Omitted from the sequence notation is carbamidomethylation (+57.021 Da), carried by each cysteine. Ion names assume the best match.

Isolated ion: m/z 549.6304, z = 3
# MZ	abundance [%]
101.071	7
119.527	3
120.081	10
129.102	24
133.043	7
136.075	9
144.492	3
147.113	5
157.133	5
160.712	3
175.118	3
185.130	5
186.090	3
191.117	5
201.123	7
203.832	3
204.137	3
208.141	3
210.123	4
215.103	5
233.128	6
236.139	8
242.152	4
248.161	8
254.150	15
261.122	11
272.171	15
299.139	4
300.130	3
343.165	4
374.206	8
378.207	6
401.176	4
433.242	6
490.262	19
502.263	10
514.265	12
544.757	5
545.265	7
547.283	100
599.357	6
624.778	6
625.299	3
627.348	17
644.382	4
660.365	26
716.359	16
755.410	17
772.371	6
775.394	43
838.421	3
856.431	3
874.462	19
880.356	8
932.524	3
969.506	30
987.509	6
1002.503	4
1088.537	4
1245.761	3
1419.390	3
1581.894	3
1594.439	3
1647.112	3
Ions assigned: 147.113 is y1, 248.161 is y2, 433.242 is y4, 490.262 is y5, 547.283 is y6, 660.365 is y7, 775.394 is y8, 874.462 is y9, 987.509 is b8, 129.102 is y1-18, 254.150 is b2-18, 514.265 is b4-18, 627.348 is b5-18, 755.410 is b6-18, 378.207 is b6-18^2, 969.506 is b8-18, 215.103 is int VD, 233.128 is int PY-28, 242.152 is int IQ, 261.122 is int PY, 300.130 is int GGGQ, 374.206 is int PYI, 502.263 is int PYIQ, 716.359 is int PYIQVD, 101.071 is imm(Q), 136.075 is imm(Y)
Candidate peptides:
  [Acetyl]-TKPYIQVDIGGGQTK, firm, 99%
Intensity explained: 71% | Bonds covered: 8 of 14 | Species: Homo sapiens

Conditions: Biological source: Homo sapiens. The digest was prepared with trypsin. MS2 fragmentation method: HCD.